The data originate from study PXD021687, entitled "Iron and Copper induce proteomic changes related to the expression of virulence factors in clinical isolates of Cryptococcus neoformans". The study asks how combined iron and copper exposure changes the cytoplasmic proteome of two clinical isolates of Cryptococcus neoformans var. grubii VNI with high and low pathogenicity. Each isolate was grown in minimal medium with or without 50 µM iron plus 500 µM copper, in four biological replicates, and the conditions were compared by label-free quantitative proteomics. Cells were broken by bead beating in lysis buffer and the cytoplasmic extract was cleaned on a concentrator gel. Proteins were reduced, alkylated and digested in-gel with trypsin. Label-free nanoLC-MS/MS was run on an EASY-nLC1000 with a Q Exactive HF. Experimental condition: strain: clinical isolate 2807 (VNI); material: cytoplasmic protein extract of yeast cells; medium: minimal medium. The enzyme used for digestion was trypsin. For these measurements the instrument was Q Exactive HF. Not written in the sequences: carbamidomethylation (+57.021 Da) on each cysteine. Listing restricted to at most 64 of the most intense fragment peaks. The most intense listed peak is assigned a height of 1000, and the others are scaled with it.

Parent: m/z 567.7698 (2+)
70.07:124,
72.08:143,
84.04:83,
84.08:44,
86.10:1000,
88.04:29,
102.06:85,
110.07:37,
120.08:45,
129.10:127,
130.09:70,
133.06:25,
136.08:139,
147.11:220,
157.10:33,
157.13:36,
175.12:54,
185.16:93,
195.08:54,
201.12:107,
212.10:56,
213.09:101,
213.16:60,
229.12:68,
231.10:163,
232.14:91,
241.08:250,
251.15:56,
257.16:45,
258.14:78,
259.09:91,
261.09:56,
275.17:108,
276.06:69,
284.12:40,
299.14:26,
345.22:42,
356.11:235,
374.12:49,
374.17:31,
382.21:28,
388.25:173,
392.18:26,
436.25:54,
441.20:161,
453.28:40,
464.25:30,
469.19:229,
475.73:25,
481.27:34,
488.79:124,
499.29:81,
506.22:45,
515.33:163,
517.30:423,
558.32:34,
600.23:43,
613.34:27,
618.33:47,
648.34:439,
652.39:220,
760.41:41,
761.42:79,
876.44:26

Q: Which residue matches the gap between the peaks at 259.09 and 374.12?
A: The step is 115.03; aspartate (D) has residue mass 115.03 and matches it.

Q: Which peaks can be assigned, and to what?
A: {"y1": 147.11, "y2": 275.17, "y3": 388.25, "y4": 517.30, "y5": 648.34, "y6": 761.42, "y7": 876.44, "b2": 259.09, "b3": 374.12, "y1-18": 129.10, "y1-17": 130.09, "y2-18": 257.16, "y2-17": 258.14, "y4-18": 499.29, "b2-18": 241.08, "b3-18": 356.11, "b4-18": 469.19, "b5-18": 600.23, "a1": 102.06, "a2": 231.10, "internal DL-28": 201.12, "internal DL": 229.12, "internal ME": 261.09, "internal LME": 374.17, "immonium E-18": 84.04, "immonium K-17": 84.08, "immonium L/I": 86.10, "immonium D": 88.04}

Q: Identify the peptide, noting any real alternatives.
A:
#1 EEDLMELQK [0.99]
Probable co-eluting peptide: VGPNLHGLIGR [z=2] - b2 157.10, y1 175.12, y2 232.14, y3 345.22, b5 481.27, y5 515.33, b6 618.33, y6 652.39